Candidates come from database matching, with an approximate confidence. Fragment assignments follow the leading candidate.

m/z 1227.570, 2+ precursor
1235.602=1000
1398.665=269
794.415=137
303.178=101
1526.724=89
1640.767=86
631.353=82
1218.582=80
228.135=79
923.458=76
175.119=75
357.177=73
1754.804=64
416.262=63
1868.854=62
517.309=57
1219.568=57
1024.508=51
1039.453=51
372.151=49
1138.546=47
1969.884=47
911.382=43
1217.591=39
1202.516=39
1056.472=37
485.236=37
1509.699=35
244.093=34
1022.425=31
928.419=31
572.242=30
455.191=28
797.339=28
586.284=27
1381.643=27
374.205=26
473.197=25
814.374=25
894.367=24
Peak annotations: 175.119 [y1] | 228.135 [b2] | 244.093 [int(NE)] | 303.178 [y2] | 357.177 [b3] | 372.151 [int(NEQ)] | 416.262 [y3] | 473.197 [int(NEQT)] | 485.236 [b4] | 517.309 [y4] | 586.284 [b5] | 631.353 [y5] | 794.415 [y6] | 797.339 [b7-NH3] | 814.374 [b7] | 911.382 [b8-NH3] | 923.458 [y7] | 928.419 [b8] | 1024.508 [y8] | 1039.453 [b9-NH3] | 1056.472 [b9] | 1138.546 [y9] | 1202.516 [b10-NH3] | 1217.591 [y10-H2O] | 1235.602 [y10] | 1381.643 [y11-NH3] | 1398.665 [y11] | 1509.699 [y12-NH3] | 1526.724 [y12] | 1640.767 [y13] | 1754.804 [y14] | 1868.854 [y15]
Candidate peptides:
  INEQTNNNQYPNTEYNTIQR | 99%
Modified residues: none
Chemical formula: C102H156N32O39
Share of listed intensity explained: 90%
Cleavages seen: 18 of 19
Taxon: Plasmodium falciparum
Observed mass: 2453.125 Da

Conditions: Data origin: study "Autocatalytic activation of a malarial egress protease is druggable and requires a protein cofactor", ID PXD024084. Sample species: Plasmodium falciparum 3D7. Conditions of this sample: material: schizonts (in human erythrocytes); extract: anti-HA immunoprecipitate, SDS-PAGE gel band; fraction: gel band I. Digestion of the proteins employed trypsin. MS/MS on Orbitrap Fusion Lumos, fragmentation by HCD.